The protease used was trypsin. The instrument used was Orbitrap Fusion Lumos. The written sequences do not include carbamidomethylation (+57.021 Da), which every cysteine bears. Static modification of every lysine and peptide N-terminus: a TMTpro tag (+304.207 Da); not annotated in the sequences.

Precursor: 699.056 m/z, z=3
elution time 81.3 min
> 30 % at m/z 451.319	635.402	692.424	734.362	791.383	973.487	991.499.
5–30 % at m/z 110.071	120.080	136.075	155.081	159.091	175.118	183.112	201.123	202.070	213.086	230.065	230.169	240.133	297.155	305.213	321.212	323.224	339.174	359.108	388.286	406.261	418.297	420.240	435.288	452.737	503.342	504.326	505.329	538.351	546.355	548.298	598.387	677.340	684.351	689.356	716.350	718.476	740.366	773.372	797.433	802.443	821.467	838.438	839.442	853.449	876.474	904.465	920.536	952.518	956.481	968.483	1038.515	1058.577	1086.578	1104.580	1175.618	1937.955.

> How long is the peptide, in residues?
Its length is 16 residues.

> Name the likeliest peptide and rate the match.
1. DAGEGGLSLAVEGPSK [very strong, 99%]

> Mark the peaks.
int(GP) = 155.08, int(LS-H2O) = 183.11, int(LS) = 201.12, whole tag = 305.21, b1 = 420.24, y1 = 451.32, y2 = 538.35, b3 = 548.30, y3 = 635.40, b4 = 677.34, y4 = 692.42, b5-H2O = 716.35, b5 = 734.36, b6-H2O = 773.37, b6 = 791.38, y5 = 821.47, a7 = 876.47, b7 = 904.47, y6 = 920.54, b8-H2O = 973.49, b8 = 991.50, b9-H2O = 1086.58, b9 = 1104.58, b10 = 1175.62

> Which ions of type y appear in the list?
y1, y2, y3, y4, y5 and y6.

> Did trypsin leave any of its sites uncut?
The peptide contains none.

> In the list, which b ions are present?
b1, b3, b4, b5, b6, b7, b8, b9 and b10.

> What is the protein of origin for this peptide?
Filamin-C (Flnc, Q8VHX6), residues 1887 to 1902.